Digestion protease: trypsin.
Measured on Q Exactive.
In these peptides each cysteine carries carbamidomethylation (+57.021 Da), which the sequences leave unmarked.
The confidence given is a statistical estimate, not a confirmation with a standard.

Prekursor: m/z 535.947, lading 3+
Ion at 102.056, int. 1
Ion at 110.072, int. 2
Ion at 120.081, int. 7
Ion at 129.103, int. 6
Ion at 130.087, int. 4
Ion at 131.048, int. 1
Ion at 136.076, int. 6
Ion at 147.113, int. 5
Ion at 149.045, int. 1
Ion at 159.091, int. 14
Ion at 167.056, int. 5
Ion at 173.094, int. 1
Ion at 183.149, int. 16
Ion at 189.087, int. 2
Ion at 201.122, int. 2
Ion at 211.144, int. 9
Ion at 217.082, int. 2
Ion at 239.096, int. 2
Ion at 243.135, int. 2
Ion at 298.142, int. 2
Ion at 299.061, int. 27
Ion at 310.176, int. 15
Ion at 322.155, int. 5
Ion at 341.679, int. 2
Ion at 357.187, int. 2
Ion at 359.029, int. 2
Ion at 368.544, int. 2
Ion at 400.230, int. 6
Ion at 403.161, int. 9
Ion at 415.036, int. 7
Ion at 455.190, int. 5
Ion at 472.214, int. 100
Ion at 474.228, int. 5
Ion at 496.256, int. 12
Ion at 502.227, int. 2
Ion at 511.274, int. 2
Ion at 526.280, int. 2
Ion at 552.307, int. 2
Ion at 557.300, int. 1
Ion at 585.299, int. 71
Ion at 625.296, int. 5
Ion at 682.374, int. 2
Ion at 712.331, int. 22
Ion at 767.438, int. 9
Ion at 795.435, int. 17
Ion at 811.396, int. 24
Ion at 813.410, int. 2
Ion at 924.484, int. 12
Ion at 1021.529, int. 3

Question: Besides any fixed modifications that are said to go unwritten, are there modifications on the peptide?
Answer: Modifications to report: none.

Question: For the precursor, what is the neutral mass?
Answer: Multiplying (m/z − 1.00728) by 3 gives a neutral mass of 1604.819 Da.

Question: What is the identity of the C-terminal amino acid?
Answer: K (lysine).

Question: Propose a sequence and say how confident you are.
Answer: RAEDIPLVSEWYK (confidence 0.99)

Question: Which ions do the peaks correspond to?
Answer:
102.06  imm E
129.10  y_1-H2O
130.09  y_1-NH3
136.08  imm Y
147.11  y_1
159.09  imm W
183.15  internal-IP-CO
189.09  internal-SE-CO
211.14  internal-IP
217.08  internal-SE
310.18  y_2
341.68  b_6 2+
357.19  b_3
403.16  internal-SEW
455.19  b_4-NH3
472.21  b_4
496.26  y_3
502.23  internal-VSEW
511.27  y_8 2+
557.30  a_5
585.30  b_5
625.30  y_4
712.33  y_5
767.44  a_7
795.44  b_7
811.40  y_6
924.48  y_7
1021.53  y_8

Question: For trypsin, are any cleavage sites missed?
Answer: 1 skipped, after R1.

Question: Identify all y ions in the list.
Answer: y1, y2, y3, y4, y5, y6, y7 and y8.

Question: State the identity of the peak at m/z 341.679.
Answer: m/z 341.679 = b_6 2+; the first 6 residues (RAEDIP), charge 2+.

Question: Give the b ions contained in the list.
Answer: b3, b4, b5, b6 and b7.